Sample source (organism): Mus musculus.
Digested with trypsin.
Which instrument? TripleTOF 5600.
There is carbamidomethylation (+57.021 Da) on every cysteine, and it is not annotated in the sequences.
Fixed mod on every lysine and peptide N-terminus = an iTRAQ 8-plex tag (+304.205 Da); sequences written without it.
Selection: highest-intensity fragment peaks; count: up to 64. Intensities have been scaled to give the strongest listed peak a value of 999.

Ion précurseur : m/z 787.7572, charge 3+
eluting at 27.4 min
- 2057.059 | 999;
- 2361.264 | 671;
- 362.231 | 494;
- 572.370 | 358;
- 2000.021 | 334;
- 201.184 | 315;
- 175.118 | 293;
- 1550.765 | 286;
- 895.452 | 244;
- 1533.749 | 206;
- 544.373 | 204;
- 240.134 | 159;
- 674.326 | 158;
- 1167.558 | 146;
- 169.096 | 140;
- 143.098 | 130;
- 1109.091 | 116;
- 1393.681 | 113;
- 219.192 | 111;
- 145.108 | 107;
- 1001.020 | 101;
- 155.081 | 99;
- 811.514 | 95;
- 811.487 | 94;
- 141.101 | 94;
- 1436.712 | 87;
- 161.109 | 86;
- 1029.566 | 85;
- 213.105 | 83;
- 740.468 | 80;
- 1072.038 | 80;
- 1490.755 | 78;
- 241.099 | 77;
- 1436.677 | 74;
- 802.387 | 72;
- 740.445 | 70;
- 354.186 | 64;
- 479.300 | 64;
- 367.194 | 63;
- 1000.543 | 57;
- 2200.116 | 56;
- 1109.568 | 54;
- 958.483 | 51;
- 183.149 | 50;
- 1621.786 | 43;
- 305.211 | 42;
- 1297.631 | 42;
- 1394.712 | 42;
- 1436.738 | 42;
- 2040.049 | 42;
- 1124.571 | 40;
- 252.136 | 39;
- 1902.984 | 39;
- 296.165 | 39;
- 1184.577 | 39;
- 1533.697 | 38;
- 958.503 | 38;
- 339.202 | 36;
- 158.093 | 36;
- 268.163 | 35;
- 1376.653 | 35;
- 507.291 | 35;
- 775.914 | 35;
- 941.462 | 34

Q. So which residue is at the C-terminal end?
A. Arginine, written R.

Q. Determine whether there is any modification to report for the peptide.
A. Negative.

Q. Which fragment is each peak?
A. 2361.26 (precursor) | 362.23 (b1) | 572.37 (b3) | 2000.02 (y18) | 175.12 (y1) | 1550.77 (y13) | 895.45 (y16²⁺) | 1533.75 (y13-NH3) | 544.37 (a3) | 240.13 (internal PAA) | 674.33 (y5) | 1167.56 (y9-NH3) | 169.10 (internal PA) | 811.49 (b6) | 141.10 (internal PA-CO) | 1029.57 (b17²⁺) | 740.47 (b5) | 1436.68 (y12-NH3) | 802.39 (y6) | 367.19 (internal APPT) | 958.48 (y7) | 1621.79 (y14) | 305.21 (cleaved tag) | 1902.98 (y17) | 1184.58 (y9) | 158.09 (y1-NH3) | 941.46 (y7-NH3)

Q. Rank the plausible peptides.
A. GPLPAAPPTAPERQPSWER (99%)

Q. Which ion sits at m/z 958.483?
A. At m/z 958.483 the ion is y7, which denotes the last 7 residues (RQPSWER), charge 1+.

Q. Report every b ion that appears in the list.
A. b1, b3, b5, b6 and b17.